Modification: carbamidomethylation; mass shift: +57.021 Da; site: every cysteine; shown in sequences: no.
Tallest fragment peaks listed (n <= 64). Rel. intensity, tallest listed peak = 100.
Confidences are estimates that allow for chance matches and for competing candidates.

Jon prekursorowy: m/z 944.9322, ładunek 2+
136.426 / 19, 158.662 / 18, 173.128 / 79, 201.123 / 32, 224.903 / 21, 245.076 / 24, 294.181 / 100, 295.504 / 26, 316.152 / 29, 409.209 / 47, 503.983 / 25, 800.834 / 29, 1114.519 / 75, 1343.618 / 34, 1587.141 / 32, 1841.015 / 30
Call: SIDETTQAMAFDGIN(+0.98)FK
Match confidence: 85%
Modified residues: deamidation on N15
Calculated mass: 1887.8560 Da
Precursor mass error: -3.3 ppm
Bonds covered: 6 of 16
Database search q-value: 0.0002
Neutral mass: 1887.850 Da
Order not shown by the fragments: S1-I2, E4-T5, T6-Q7, A8-I14, F16-K17
Fragment annotation:
136.426 / 19 "n/a", 158.662 / 18 "n/a", 173.128 / 79 "a2", 201.123 / 32 "b2", 224.903 / 21 "n/a", 245.076 / 24 "internal DE", 294.181 / 100 "y2", 295.504 / 26 "n/a", 316.152 / 29 "b3", 409.209 / 47 "y3", 503.983 / 25 "n/a", 800.834 / 29 "n/a", 1114.519 / 75 "y10", 1343.618 / 34 "y12", 1587.141 / 32 "n/a", 1841.015 / 30 "n/a"

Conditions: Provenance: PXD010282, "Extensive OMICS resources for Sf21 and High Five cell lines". Species listed for the study: Spodoptera frugiperda and Trichoplusia ni. Recorded for this sample: strain: High Five; material: cells; extract: tryptic peptides, high pH reversed-phase prefractionated; method: MaxQuant Andromeda peak list, HCD FTMS. The digest was prepared with trypsin. Processing: isotope clusters collapsed and converted to charge 1; other peaks left as measured.